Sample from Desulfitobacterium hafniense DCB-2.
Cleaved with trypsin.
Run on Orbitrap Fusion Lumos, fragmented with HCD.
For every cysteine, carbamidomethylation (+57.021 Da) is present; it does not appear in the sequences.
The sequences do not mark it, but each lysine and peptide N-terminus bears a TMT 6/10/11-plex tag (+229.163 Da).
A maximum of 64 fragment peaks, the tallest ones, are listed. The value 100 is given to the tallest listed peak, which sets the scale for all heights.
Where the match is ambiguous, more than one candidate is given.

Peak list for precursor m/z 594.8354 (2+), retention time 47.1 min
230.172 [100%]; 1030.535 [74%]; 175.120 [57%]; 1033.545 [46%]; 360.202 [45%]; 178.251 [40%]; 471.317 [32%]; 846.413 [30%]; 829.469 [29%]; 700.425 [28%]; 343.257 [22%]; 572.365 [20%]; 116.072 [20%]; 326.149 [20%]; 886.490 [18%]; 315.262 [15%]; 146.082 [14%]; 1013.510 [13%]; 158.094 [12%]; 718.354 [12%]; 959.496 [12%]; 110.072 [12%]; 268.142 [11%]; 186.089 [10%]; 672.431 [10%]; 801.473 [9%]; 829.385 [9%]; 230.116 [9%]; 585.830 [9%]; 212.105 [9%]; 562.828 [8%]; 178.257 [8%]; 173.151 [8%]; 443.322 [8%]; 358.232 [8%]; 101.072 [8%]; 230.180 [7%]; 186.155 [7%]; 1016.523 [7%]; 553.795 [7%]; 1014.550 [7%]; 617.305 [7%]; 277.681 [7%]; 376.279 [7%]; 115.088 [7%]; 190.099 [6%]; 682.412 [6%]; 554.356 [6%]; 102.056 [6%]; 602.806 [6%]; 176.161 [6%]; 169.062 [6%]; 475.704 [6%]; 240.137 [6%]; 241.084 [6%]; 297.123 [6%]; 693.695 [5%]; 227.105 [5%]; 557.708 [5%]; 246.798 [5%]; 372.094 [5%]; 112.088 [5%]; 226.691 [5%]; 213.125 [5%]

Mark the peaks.
m/z 175.120: y1+
m/z 360.202: y3+
m/z 617.305: y5+
m/z 718.354: y6+
m/z 846.413: y7+
m/z 343.257: b1+
m/z 471.317: b2+
m/z 572.365: b3+
m/z 700.425: b4+
m/z 829.469: b5+
m/z 886.490: b6+
m/z 1014.550: b7+
m/z 158.094: y1-NH3+
m/z 829.385: y7-NH3+
m/z 554.356: b3-H2O+
m/z 682.412: b4-H2O+
m/z 315.262: a1+
m/z 443.322: a2+
m/z 672.431: a4+
m/z 801.473: a5+
m/z 585.830: prec-H2O++
m/z 101.072: immonium Q
m/z 102.056: immonium E
m/z 112.088: immonium R-NH3
m/z 230.172: cleaved tag

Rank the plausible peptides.
LQTQEGQR
ID confidence: 0.99

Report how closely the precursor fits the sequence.
The calculated m/z is 594.8303, so the error is +8.5 ppm.